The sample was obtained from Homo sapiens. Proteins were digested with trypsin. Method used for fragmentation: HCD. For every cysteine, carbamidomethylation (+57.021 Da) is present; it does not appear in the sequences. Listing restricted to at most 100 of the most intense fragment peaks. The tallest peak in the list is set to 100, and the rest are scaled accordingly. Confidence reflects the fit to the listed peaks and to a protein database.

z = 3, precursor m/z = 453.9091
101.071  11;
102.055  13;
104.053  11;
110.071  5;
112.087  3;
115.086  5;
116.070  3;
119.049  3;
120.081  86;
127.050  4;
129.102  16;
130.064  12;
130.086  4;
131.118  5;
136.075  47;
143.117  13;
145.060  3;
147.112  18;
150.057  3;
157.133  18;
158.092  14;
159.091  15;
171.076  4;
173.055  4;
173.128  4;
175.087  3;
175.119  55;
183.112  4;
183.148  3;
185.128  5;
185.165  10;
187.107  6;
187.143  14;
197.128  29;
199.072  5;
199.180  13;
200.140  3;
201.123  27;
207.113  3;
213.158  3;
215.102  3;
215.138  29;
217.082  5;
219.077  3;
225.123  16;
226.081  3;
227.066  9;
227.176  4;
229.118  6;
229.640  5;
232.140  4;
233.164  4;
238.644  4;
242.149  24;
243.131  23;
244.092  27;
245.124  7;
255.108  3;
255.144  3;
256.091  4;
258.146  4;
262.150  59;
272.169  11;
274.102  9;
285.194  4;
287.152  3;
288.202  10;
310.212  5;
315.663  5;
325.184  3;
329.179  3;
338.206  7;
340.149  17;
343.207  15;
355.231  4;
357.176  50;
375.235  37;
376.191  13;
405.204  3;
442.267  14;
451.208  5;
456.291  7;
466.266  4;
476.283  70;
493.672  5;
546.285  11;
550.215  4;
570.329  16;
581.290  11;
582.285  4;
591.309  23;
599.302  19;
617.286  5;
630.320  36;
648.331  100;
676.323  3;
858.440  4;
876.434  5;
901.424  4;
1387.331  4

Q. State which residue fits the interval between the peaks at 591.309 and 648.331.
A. The observed gap, 57.022, agrees with the residue mass of glycine (G), 57.021.

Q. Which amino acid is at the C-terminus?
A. That is arginine (R).

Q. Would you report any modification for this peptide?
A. None.

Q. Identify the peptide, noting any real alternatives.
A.
#1 ELLQDIGDTLSR - 0.99

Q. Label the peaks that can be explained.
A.
648.33  y6+
476.28  y4+
262.15  y2+
175.12  y1+
357.18  int(LQD)
375.24  y3+
630.32  y6-H2O+
215.14  a2+
201.12  int(LS)
244.09  int(QD)
242.15  int(LQ)
243.13  b2+
591.31  y5+
599.30  b5+
225.12  b2-H2O+
158.09  y1-NH3+
199.18  int(LL-CO)
102.06  a1+
581.29  b5-H2O+
101.07  immonium Q
274.10  int(GDT)
338.21  b3-H2O+
245.12  y2-NH3+
229.12  int(DI)
199.07  int(DT-H2O)
876.43  y8+
217.08  int(DT)
315.66  y6-H2O++
229.64  y4-H2O++
227.18  int(LL)
183.11  int(LS-H2O)
173.06  int(GD)
858.44  y8-H2O+
256.09  int(GDT-H2O)
238.64  y4++
466.27  b4-H2O+
355.23  int(LLQ)
173.13  int(LS-CO)
287.15  y5-H2O++
145.06  int(GD-CO)
112.09  immonium R-NH3

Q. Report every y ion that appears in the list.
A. y1, y2, y3, y4, y5, y6 and y8.